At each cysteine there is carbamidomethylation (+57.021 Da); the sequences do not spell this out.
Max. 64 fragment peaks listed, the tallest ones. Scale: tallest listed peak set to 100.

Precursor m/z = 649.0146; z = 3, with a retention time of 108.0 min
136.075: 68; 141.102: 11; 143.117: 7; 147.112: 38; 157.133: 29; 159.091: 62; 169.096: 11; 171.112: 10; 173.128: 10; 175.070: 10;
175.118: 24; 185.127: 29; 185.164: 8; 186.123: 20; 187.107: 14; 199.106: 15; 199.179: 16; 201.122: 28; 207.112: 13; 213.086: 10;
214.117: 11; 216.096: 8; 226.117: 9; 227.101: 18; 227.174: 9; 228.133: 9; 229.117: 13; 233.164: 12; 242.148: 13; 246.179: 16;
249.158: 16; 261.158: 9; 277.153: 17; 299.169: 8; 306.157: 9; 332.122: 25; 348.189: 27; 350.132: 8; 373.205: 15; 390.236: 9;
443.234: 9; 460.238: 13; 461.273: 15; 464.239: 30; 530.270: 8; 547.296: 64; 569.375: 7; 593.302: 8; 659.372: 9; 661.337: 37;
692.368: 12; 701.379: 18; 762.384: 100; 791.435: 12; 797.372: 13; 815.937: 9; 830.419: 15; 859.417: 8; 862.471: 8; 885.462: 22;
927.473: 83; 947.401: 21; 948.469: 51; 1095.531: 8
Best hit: ALYLIATNGTPELQSPEK
ID confidence: almost certain, 99%
Modifications: none | Cleavages seen: 9 of 17 | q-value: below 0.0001 | From protein: non-specific serine/threonine protein kinase (PAK2, A0A671VCP9) | Residues: 455-472 | Neutral mass: 1944.022 Da | Stretches of unproven order: A1-L2, I5-T10, L13-Q14, P16-E17
Explained peaks:
136.075: 68 [Imm-Y]; 141.102: 11 [unknown]; 143.117: 7 [unknown]; 147.112: 38 [y1]; 157.133: 29 [a2]; 159.091: 62 [unknown]; 169.096: 11 [unknown]; 171.112: 10 [unknown]; 173.128: 10 [unknown]; 175.070: 10 [unknown];
175.118: 24 [unknown]; 185.127: 29 [b2]; 185.164: 8 [unknown]; 186.123: 20 [unknown]; 187.107: 14 [y3++]; 199.106: 15 [unknown]; 199.179: 16 [unknown]; 201.122: 28 [unknown]; 207.112: 13 [unknown]; 213.086: 10 [unknown];
214.117: 11 [unknown]; 216.096: 8 [unknown]; 226.117: 9 [unknown]; 227.101: 18 [unknown]; 227.174: 9 [unknown]; 228.133: 9 [unknown]; 229.117: 13 [unknown]; 233.164: 12 [unknown]; 242.148: 13 [unknown]; 246.179: 16 [unknown];
249.158: 16 [unknown]; 261.158: 9 [unknown]; 277.153: 17 [unknown]; 299.169: 8 [unknown]; 306.157: 9 [unknown]; 332.122: 25 [unknown]; 348.189: 27 [b3]; 350.132: 8 [unknown]; 373.205: 15 [y3]; 390.236: 9 [LYL internal];
443.234: 9 [unknown]; 460.238: 13 [y4]; 461.273: 15 [b4]; 464.239: 30 [y8++]; 530.270: 8 [unknown]; 547.296: 64 [unknown]; 569.375: 7 [unknown]; 593.302: 8 [unknown]; 659.372: 9 [unknown]; 661.337: 37 [unknown];
692.368: 12 [unknown]; 701.379: 18 [y6]; 762.384: 100 [unknown]; 791.435: 12 [unknown]; 797.372: 13 [unknown]; 815.937: 9 [unknown]; 830.419: 15 [y7]; 859.417: 8 [unknown]; 862.471: 8 [unknown]; 885.462: 22 [unknown];
927.473: 83 [y8]; 947.401: 21 [unknown]; 948.469: 51 [unknown]; 1095.531: 8 [unknown]

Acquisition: The sample was prepared from Sparus aurata. Sample details: material: skin mucus; treatment: hypoxia. Digestion: trypsin. MS used: Q Exactive.